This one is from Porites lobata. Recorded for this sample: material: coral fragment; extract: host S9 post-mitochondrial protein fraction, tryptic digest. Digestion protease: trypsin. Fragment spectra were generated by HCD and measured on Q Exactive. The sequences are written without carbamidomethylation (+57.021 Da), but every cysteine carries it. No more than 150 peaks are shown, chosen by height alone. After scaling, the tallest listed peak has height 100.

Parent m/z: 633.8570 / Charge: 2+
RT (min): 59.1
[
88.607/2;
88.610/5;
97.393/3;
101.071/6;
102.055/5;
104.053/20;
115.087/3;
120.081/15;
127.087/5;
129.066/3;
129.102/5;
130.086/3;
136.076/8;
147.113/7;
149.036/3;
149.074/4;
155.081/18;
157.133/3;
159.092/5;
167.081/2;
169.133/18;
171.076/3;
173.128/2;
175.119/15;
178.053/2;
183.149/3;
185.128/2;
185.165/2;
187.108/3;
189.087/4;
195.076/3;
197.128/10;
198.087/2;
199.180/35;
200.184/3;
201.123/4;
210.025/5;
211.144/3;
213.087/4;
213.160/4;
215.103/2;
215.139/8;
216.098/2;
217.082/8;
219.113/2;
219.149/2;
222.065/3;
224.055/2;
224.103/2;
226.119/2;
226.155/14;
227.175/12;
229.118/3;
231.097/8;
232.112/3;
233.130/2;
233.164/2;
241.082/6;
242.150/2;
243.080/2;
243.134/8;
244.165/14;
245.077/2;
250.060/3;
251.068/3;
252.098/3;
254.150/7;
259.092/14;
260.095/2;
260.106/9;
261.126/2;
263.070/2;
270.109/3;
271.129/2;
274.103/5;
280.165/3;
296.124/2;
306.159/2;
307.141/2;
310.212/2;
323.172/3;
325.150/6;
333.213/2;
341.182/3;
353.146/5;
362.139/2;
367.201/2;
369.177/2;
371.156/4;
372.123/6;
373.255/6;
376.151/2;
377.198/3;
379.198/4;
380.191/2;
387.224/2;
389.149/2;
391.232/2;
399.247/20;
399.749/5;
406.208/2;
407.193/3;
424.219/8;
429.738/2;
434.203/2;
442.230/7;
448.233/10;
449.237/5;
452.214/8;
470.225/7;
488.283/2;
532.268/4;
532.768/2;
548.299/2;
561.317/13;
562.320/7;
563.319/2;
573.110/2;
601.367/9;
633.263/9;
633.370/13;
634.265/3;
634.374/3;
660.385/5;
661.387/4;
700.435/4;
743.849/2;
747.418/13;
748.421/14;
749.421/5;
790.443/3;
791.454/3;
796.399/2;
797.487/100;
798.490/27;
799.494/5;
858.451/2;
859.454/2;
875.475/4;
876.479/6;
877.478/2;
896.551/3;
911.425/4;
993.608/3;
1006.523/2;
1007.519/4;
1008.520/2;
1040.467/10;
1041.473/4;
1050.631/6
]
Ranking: {"TDGPVPVIDVVR": "confident"}
Modified residues: none | Formula: C56H95N15O18 | Calculated monoisotopic mass: 1265.6980 Da | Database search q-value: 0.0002 | Observed mass: 1265.699 Da
Interpreted peaks: y(1)+ = 175.119, y(3)+ = 373.255, y(4)+ = 488.283, y(5)+ = 601.367, y(6)+ = 700.435, y(7)+ = 797.487, y(7)++ = 399.247, y(8)+ = 896.551, y(9)+ = 993.608, y(10)+ = 1050.631, b(2)+ = 217.082, b(3)+ = 274.103, b(4)+ = 371.156, b(5)+ = 470.225, b(4)-H2O+ = 353.146, b(5)-H2O+ = 452.214, a(2)+ = 189.087, a(5)+ = 442.230, internal GPV = 254.150, internal DGP = 270.109, internal PVI = 310.212, internal DGPV = 369.177, y(7)++ iso1 = 399.749, y(7)+ iso1 = 798.490, y(7)+ iso2 = 799.494
Looks chimeric with: EEMQSVIAAMR (2+), giving b(2)+ = 259.092, y(2)+ = 306.159, y(3)+ = 377.198, y(4)+ = 448.233, y(5)+ = 561.317, y(6)+ = 660.385, y(7)+ = 747.418, y(8)+ = 875.475, y(9)+ = 1006.523